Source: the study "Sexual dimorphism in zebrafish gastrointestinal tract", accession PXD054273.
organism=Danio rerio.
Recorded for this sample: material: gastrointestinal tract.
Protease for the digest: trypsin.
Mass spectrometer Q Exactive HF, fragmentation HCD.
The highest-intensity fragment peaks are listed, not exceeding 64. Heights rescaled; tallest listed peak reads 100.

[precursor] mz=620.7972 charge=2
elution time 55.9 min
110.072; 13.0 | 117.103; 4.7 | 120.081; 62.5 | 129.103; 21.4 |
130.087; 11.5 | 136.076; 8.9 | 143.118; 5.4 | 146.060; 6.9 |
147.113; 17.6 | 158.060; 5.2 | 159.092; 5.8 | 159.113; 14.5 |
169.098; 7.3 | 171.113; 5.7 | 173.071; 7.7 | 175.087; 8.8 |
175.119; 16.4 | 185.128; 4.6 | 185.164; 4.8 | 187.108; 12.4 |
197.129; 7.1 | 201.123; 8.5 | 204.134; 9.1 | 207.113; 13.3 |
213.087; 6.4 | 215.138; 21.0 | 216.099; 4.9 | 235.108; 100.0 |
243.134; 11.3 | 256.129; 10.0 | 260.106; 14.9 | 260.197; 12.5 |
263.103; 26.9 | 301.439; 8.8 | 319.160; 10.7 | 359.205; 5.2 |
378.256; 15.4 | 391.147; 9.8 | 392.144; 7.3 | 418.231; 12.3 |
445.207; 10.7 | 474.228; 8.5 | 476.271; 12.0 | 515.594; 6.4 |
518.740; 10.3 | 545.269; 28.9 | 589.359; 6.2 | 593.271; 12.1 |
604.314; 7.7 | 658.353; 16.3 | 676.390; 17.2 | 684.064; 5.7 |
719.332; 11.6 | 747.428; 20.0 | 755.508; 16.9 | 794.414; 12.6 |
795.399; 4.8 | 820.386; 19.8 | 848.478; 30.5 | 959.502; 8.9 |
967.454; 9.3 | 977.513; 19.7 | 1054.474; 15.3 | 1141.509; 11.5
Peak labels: 120.081 immonium F, 129.103 y1-H2O, 820.386 y6, 147.113 y1, 1054.474 y8, 159.113 a2, 187.108 b2, 418.231 y3, 719.332 y5, 1141.509 y9, 130.087 y1-NH3, 319.160 y2, 518.740 y8-H2O++, 256.129 b3-H2O, 967.454 y7, 604.314 y4, 169.098 b2-H2O, 159.092 immonium W
Best candidate: VSSFTDWVD(cam)K
Confidence: likely
Other possibilities: none found